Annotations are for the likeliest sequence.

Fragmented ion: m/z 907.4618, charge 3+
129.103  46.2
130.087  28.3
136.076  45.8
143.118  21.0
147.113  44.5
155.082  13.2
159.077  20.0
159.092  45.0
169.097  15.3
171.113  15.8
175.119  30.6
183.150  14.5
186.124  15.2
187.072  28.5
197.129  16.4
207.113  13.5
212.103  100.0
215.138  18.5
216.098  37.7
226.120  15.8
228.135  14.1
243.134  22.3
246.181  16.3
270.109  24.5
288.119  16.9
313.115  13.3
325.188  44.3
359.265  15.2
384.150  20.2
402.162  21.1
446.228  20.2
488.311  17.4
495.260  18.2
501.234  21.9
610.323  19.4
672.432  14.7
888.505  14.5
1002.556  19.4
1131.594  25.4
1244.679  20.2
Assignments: y1-H2O at 129.103, y1-NH3 at 130.087, Imm-Y at 136.076, y1 at 147.113
Interpretation: HGDAVADLLLQAYQFHAASPLHFAK
Estimated confidence: about even
Could also be: none found

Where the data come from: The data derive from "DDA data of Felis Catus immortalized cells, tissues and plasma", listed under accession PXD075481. Sample: Felis catus. The sample: material: brain tissue; health: healthy. Enzymatic digestion was performed using trypsin. Fragmentation by HCD; spectra measured on Q Exactive HF.